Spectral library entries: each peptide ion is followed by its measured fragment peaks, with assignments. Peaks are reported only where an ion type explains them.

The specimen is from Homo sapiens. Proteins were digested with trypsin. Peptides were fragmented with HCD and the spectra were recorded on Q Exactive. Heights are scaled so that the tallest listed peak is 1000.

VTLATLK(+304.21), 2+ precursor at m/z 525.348
mass=145.097;height=21 <AT-CO internal>
mass=155.081;height=23 <AT-H2O internal>
mass=157.133;height=93 <LA-CO internal>
mass=173.092;height=63 <AT internal>
mass=173.128;height=254 <a2>
mass=183.113;height=385 <b2-H2O>
mass=185.128;height=115 <LA internal>
mass=187.144;height=402 <TL-CO internal>
mass=197.128;height=94 <TL-H2O internal>
mass=201.123;height=292 <b2>
mass=215.139;height=237 <TL internal>
mass=268.165;height=106 <TLA-H2O internal>
mass=286.176;height=129 <TLA internal>
mass=296.197;height=405 <b3-H2O>
mass=305.214;height=89 <cleaved tag>
mass=314.207;height=42 <b3>
mass=357.249;height=15 <a4>
mass=359.742;height=92 <y4-H2O++>
mass=385.244;height=31 <b4>
mass=387.224;height=17 <TLAT internal>
mass=451.320;height=1000 <y1>
mass=468.280;height=17 <b5-H2O>
mass=564.404;height=442 <y2>
mass=647.441;height=28 <y3-H2O>
mass=665.451;height=408 <y3>
mass=718.478;height=81 <y4-H2O>
mass=736.488;height=258 <y4>
mass=849.574;height=45 <y5>
How sure: 0.98

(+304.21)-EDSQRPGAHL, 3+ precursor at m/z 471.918
mass=101.071;height=17 <immonium Q>
mass=102.055;height=21 <immonium E>
mass=110.072;height=1000 <immonium H>
mass=112.087;height=18 <immonium R-NH3>
mass=226.119;height=13 <PGA internal>
mass=251.150;height=32 <y2-H2O>
mass=269.161;height=85 <y2>
mass=305.214;height=23 <cleaved tag>
mass=363.178;height=23 <PGAH internal>
mass=372.199;height=15 <SQR internal>
mass=434.257;height=41 <b1>
mass=460.741;height=60 <b5++>
mass=494.272;height=46 <y5>
mass=537.779;height=78 <b7++>
mass=549.284;height=104 <b2>
mass=573.297;height=171 <b8++>
mass=633.349;height=15 <y6-NH3>
mass=636.316;height=23 <b3>
mass=641.826;height=19 <b9++>
mass=650.375;height=12 <y6>
mass=764.372;height=16 <b4>
mass=865.463;height=34 <y8>
mass=903.450;height=23 <b5-NH3>
mass=963.473;height=46 <y9-NH3>
mass=980.491;height=41 <y9>
How sure: 0.99

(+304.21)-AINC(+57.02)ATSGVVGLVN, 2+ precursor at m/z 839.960
mass=215.103;height=169 <y2-NH3>
mass=232.129;height=420 <y2>
mass=244.129;height=109 <SGV internal>
mass=256.166;height=91 <GVV internal>
mass=270.181;height=477 <VGL internal>
mass=305.214;height=155 <cleaved tag>
mass=348.257;height=117 <a1>
mass=376.251;height=663 <b1>
mass=461.341;height=84 <a2>
mass=489.335;height=750 <b2>
mass=603.379;height=971 <b3>
mass=735.414;height=171 <a4>
mass=763.409;height=666 <b4>
mass=806.452;height=160 <a5>
mass=834.446;height=1000 <b5>
mass=917.487;height=110 <b6-H2O>
mass=935.493;height=491 <b6>
mass=1004.512;height=135 <b7-H2O>
mass=1022.526;height=218 <b7>
mass=1061.536;height=307 <b8-H2O>
mass=1079.547;height=871 <b8>
mass=1150.617;height=148 <a9>
mass=1178.617;height=335 <b9>
mass=1334.712;height=96 <b11>
How sure: 0.99

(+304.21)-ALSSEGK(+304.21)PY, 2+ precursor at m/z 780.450
mass=136.076;height=58 <immonium Y>
mass=279.134;height=210 <y2>
mass=305.214;height=928 <cleaved tag>
mass=348.257;height=299 <a1>
mass=376.251;height=1000 <b1>
mass=461.341;height=112 <a2>
mass=489.336;height=503 <b2>
mass=548.373;height=70 <a3>
mass=558.358;height=54 <b3-H2O>
mass=576.368;height=339 <b3>
mass=619.372;height=75 <EGK(+304.21) internal>
mass=635.403;height=52 <a4>
mass=641.386;height=495 <b7++>
mass=645.389;height=106 <b4-H2O>
mass=663.401;height=192 <b4>
mass=706.407;height=99 <SEGK(+304.21) internal>
mass=711.437;height=102 <y3>
mass=764.447;height=110 <a5>
mass=768.457;height=254 <y4>
mass=774.433;height=77 <b5-H2O>
mass=792.442;height=386 <b5>
mass=849.464;height=283 <b6>
mass=897.499;height=70 <y5>
mass=984.533;height=91 <y6>
mass=1071.567;height=130 <y7>
mass=1184.652;height=72 <y8>
How sure: 0.99

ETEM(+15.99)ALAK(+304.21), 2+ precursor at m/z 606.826
mass=102.055;height=181 <a1>
mass=191.085;height=81 <M(+15.99)A-CO internal>
mass=203.103;height=56 <a2>
mass=213.087;height=294 <b2-H2O>
mass=219.080;height=125 <M(+15.99)A internal>
mass=231.097;height=52 <b2>
mass=259.075;height=179 <EM(+15.99)-H2O internal>
mass=277.085;height=180 <EM(+15.99) internal>
mass=305.214;height=123 <cleaved tag>
mass=330.112;height=124 <EM(+15.99)A-H2O internal>
mass=332.164;height=65 <M(+15.99)AL internal>
mass=342.130;height=269 <b3-H2O>
mass=348.122;height=81 <EM(+15.99)A internal>
mass=360.140;height=53 <b3>
mass=378.132;height=39 <TEM(+15.99) internal>
mass=451.320;height=612 <y1>
mass=489.165;height=225 <b4-H2O>
mass=514.215;height=34 <b5-CH4SO>
mass=522.357;height=1000 <y2>
mass=560.203;height=37 <b5-H2O>
mass=635.441;height=365 <y3>
mass=706.478;height=227 <y4>
mass=789.514;height=48 <y5-CH4SO>
How sure: 0.99